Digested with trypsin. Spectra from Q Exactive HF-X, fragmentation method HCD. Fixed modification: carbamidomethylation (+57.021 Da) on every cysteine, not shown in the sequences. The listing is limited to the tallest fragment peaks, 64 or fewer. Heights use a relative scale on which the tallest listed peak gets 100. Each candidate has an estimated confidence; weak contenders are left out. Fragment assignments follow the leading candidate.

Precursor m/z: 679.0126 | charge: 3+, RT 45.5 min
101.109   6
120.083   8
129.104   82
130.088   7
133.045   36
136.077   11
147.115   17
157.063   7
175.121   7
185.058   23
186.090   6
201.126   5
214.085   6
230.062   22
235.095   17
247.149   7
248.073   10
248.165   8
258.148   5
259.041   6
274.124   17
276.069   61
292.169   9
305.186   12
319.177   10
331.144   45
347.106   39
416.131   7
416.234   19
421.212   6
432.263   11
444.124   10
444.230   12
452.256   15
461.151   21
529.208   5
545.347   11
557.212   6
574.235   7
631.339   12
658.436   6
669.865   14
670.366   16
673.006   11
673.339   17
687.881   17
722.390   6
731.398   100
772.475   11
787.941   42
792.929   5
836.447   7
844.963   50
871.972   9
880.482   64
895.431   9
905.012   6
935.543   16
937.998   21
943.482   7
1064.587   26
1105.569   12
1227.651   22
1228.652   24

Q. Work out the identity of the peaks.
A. [(147.115, "y(1) +K"), (248.165, "y(2) +T"), (305.186, "y(3) +G"), (452.256, "y(4) +F"), (895.431, "y(8)"), (1105.569, "y(10) +PI"), (631.339, "y(11)^2+ +R"), (687.881, "y(12)^2+ +L"), (731.398, "y(13)^2+ +S"), (787.941, "y(14)^2+ +I"), (844.963, "y(15)^2+ +N"), (880.482, "y(16)^2+ +A"), (937.998, "y(17)^2+ +D"), (276.069, "b(2) +CD"), (347.106, "b(3) +A"), (461.151, "b(4) +N"), (574.235, "b(5) +I"), (129.104, "y(1)-18"), (130.088, "y(1)-17"), (722.390, "y(13)-18^2+"), (836.447, "y(15)-17^2+"), (871.972, "y(16)-17^2+"), (444.124, "b(4)-17"), (557.212, "b(5)-17"), (133.045, "a(1)"), (248.073, "a(2)"), (673.006, "p-18^3+"), (673.339, "p-17^3+"), (186.090, "AN internal"), (201.126, "IS internal"), (101.109, "imm(K)"), (120.083, "imm(F)")]

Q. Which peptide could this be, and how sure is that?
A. CDANISLRPIGQEEFGTK
Confidence: firm, 99%

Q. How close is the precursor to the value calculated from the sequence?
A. The error is +15.7 ppm, given a calculated m/z of 679.0020.